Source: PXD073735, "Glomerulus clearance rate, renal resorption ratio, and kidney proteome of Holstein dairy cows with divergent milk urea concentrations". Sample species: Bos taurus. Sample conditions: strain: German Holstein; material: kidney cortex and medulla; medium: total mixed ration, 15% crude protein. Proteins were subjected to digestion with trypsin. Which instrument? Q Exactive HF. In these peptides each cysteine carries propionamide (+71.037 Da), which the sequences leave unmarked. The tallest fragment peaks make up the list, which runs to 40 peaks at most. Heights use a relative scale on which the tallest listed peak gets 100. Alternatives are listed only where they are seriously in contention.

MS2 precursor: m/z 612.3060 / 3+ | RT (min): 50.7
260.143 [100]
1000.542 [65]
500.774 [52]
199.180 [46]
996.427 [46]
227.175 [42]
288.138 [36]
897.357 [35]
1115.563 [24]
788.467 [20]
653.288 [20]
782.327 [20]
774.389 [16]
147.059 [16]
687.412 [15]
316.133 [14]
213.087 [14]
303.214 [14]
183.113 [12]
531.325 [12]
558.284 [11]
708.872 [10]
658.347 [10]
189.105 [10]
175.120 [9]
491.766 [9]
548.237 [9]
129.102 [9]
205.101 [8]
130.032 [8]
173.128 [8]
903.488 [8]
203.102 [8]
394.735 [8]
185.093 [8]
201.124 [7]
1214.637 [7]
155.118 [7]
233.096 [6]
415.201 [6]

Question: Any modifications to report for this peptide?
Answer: Negative.

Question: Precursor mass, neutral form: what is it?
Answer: In daltons, 1833.896, from (m/z − 1.00728) × 3.

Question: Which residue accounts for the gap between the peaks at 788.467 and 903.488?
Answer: The residue mass of aspartate (D) is 115.027, which matches the gap of 115.021.

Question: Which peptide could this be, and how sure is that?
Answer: CIMTTVDPDTGVIDRK
Confidence: secure, 99%

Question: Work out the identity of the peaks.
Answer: 303.214 -> y2 +RK | 531.325 -> y4 +ID | 687.412 -> y6 +GV | 788.467 -> y7 +T | 394.735 -> y7++ | 903.488 -> y8 +D | 1000.542 -> y9 +P | 500.774 -> y9++ | 1115.563 -> y10 +D | 558.284 -> y10++ | 1214.637 -> y11 +V | 658.347 -> y12++ +T | 708.872 -> y13++ +T | 774.389 -> y14++ +M | 288.138 -> b2 +CI | 129.102 -> y1-H2O | 491.766 -> y9-H2O++ | 147.059 -> a1 | 260.143 -> a2 | 173.128 -> internal TV-CO | 183.113 -> internal TV-H2O | 185.093 -> internal DP-CO | 201.124 -> internal TV | 203.102 -> internal TT | 205.101 -> internal MT-CO | 213.087 -> internal DP | 233.096 -> internal MT

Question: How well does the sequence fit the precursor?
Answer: Calculation gives m/z 612.3061, hence an error of -0.2 ppm.